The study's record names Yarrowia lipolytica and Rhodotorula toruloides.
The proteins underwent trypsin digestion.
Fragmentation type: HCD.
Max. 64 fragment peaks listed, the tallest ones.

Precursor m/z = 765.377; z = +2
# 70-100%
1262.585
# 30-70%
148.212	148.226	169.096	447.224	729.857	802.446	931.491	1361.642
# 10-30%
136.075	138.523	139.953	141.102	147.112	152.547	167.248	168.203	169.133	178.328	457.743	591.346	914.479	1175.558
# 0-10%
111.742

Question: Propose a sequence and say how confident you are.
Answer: {"APVSEDEPNPSFIK": "confident, 99%"}

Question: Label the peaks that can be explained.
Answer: y11+ 1262.585, y7+ 802.446, y13++ 729.857, b2+ 169.096, y12+ 1361.642, y8+ 931.491, y10+ 1175.558, y5+ 591.346, a2+ 141.102, y8-NH3++ 457.743, y1+ 147.112

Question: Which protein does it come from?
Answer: BY PROTMAP: gi|472585334|gb|EMS22888.1| transmembrane GTPase fzo1 [Rhodosporidium toruloides NP11] gi|647399556|emb|CDR44414.1| RHTO0S09e03928g1_1 [Rhodosporidium toruloides] (FGENESH: predicted gene_11.183, A0A0K3CRP3, Rhodotorula toruloides), residues 350 to 363.

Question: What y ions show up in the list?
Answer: y1, y5, y7, y8, y10, y11, y12 and y13.

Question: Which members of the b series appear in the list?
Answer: b2.